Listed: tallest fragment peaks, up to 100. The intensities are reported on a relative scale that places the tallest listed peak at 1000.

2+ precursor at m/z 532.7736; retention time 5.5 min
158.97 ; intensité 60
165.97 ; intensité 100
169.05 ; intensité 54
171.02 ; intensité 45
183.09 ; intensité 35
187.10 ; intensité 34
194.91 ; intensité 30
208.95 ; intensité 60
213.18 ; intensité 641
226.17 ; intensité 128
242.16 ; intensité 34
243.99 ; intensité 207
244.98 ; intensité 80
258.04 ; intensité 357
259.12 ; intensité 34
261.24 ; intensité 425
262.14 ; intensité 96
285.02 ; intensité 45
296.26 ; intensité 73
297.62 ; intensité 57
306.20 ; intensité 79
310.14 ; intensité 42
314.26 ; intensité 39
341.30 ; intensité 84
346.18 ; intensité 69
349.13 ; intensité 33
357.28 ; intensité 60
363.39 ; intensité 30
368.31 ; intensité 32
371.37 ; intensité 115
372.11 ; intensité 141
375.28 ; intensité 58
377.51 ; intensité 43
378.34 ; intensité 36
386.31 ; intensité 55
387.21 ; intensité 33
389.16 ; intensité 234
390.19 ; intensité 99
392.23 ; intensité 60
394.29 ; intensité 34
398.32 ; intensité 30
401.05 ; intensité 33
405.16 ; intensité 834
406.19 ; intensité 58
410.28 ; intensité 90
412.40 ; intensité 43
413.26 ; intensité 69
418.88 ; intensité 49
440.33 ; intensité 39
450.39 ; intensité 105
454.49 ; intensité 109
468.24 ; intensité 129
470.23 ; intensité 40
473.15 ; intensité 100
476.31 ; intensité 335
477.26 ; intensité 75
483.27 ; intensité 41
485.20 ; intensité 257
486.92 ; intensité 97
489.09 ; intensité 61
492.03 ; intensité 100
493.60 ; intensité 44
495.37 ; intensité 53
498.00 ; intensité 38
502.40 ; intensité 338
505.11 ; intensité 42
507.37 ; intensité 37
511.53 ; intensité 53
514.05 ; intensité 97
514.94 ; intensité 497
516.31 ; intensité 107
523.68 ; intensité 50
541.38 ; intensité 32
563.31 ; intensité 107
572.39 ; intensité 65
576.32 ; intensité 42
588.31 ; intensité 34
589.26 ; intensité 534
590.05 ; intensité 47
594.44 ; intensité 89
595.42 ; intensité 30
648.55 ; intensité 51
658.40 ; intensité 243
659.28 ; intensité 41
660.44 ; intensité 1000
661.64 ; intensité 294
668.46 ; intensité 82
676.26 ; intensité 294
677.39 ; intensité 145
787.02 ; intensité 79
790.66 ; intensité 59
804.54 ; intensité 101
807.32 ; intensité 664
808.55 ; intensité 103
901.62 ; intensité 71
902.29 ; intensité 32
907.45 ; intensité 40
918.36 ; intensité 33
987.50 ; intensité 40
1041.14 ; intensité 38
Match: SAVM[Oxidation]ASLQNK, 99%
Chemical formula: C43H77N13O16S; Monoisotopic mass: 1063.5332 Da; Precursor error: -0.5 ppm; Bonds covered: 8 of 9; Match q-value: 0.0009; Protein match: Probable isocitrate dehydrogenase [NAD] gamma 2, mitochondrial (Q8BPC6); Residues: 347-356; Protein's organism: Mus musculus
Marked peaks:
  158.97 b(2)
  258.04 b(3)
  261.24 y(2)
  372.11 y(3)-NH3
  389.16 y(3)
  405.16 b(4)
  406.19 b(4) 13C
  476.31 b(5)
  477.26 b(5) 13C
  485.20 y(4)-NH3
  502.40 y(4)
  563.31 b(6)
  589.26 y(5)
  658.40 b(7)-H2O
  659.28 b(7)-H2O 13C
  660.44 y(6)
  676.26 b(7)
  677.39 b(7) 13C
  804.54 b(8)
  807.32 y(7)
  918.36 b(9)

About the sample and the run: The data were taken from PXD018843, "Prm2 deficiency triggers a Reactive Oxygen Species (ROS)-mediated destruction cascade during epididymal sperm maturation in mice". The origin of the sample is Mus musculus. Digestion of the proteins employed trypsin. Spectra from LTQ Orbitrap Elite, fragmentation method CID. Low-resolution MS/MS; allow 0.5 m/z on fragment masses.